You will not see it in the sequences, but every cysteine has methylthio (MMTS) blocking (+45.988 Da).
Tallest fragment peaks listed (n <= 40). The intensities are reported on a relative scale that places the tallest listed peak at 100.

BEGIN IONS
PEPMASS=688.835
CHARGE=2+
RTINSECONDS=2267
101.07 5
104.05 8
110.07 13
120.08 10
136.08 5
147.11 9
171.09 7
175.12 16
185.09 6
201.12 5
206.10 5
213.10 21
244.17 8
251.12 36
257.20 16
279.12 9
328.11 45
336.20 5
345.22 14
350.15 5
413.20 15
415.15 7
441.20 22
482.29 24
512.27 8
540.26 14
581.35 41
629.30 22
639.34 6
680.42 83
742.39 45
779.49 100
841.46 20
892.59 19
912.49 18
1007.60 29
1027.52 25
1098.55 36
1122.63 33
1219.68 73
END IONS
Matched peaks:
104.05  Imm-M
110.07  Imm-H
120.08  Imm-F
175.12  y1
251.12  a2
279.12  b2
350.15  b3
629.30  y5
742.39  y6
841.46  y7
912.49  y8
1027.52  y9
1098.55  y10
Proposed sequence: MFADAVLSTHER [99%]
Mods: none; Chemical formula: C59H93N17O19S; Explained intensity: 30%; Bond coverage: 7 of 11; Residues whose order the peaks leave open: M1-F2, S8-E11
Probable co-eluting peptide: ASPDDIVVVHGLR [z=2] - y3 345.22, y4 482.29, y5 581.35, y6 680.42, y7 779.49, y9 1007.60, y10 1122.63, y11 1219.68

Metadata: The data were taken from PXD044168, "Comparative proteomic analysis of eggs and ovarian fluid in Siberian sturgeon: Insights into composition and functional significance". Species sampled: Acipenser baerii. Protein digestion was performed with trypsin. Analysis was carried out on Orbitrap Exploris 480.